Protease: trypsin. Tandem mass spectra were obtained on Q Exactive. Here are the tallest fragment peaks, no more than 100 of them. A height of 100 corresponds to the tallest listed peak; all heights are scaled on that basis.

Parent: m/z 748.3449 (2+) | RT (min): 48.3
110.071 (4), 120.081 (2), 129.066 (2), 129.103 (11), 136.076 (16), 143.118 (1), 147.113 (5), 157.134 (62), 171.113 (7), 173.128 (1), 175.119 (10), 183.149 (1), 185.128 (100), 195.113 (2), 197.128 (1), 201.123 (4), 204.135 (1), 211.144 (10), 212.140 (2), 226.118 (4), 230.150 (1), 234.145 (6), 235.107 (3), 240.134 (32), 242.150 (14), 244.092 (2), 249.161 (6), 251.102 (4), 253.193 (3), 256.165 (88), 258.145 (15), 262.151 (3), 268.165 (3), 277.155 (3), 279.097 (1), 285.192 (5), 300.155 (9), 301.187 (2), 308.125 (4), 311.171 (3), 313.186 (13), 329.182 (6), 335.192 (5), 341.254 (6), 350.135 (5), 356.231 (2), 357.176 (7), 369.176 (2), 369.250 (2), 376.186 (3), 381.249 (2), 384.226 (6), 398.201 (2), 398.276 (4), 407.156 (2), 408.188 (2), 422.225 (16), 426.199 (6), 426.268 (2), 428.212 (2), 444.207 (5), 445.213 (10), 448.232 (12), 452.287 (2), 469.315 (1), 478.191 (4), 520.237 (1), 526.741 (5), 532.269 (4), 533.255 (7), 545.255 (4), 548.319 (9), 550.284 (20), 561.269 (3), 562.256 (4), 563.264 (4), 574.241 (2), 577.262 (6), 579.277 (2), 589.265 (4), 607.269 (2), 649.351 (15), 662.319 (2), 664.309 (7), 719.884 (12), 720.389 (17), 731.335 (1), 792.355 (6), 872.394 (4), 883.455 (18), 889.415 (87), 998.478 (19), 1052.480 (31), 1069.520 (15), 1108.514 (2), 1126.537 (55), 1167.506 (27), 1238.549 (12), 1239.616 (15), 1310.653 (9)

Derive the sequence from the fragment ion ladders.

Precursor at m/z 748.3449 and 2+, hence neutral mass 1494.675 Da.

Take water plus a proton (19.018) as the start and read the y series from the C-terminus:
y1 175.119: +156.101 = R
y2 262.151: +87.032 = S
y3 448.232: +186.081 = W
y4 563.264: +115.032 = D
y5 664.309: +101.045 = T
y6 792.355: +128.046 = Q
y7 889.415: +97.060 = P
y8 1052.480: +163.065 = Y
y9 1167.506: +115.026 = D
y10 1238.549: +71.043 = A
From the final y ion to the whole peptide (MH+): 257.13 = a gap that could be A + W, or E + K, or R + T

b ladder (N-terminus first), start = proton (1.007):
b(n) 258.145: +257.138 = a gap that could be E + K, or R + T
b(n) 329.182: +71.037 = A
b(n) 444.207: +115.025 = D
b(n) 607.269: +163.062 = Y

Sequence with mass gaps: (257.138 Da)ADYPQTDWSR.

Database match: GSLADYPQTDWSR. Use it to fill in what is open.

The gap of 257.138 is GSL, calculated 257.138.
Whole peptide: calculated 1494.674 Da, measured 1494.675.

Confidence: very high
Labelled peaks:
imm(Y)	136.076
y1	175.119
a3	230.150
b3-H2O	240.134
b3	258.145
y2	262.151
LAD internal	300.155
a4	301.187
b4-H2O	311.171
b4	329.182
ADY internal	350.135
b5-H2O	426.199
b5	444.207
y7++	445.213
y3	448.232
y8++	526.741
y4-H2O	545.255
y4	563.264
a6	579.277
b6-H2O	589.265
b6	607.269
y5	664.309
y6	792.355
y7-NH3	872.394
y7	889.415
y8	1052.480
y9	1167.506
y10	1238.549
Another precursor seems to contribute: ALALGADYAVQSTSK (2+, m/z 747.89): y1 147.113, b2 185.128, y2 234.145, b3 256.165, y3 335.192, b4 369.250, y4 422.225, b5 426.268, y5 550.284, y6 649.351, y7 720.389, y8 883.455, y9 998.478, y10 1069.520, y11 1126.537, y12 1239.616, y13 1310.653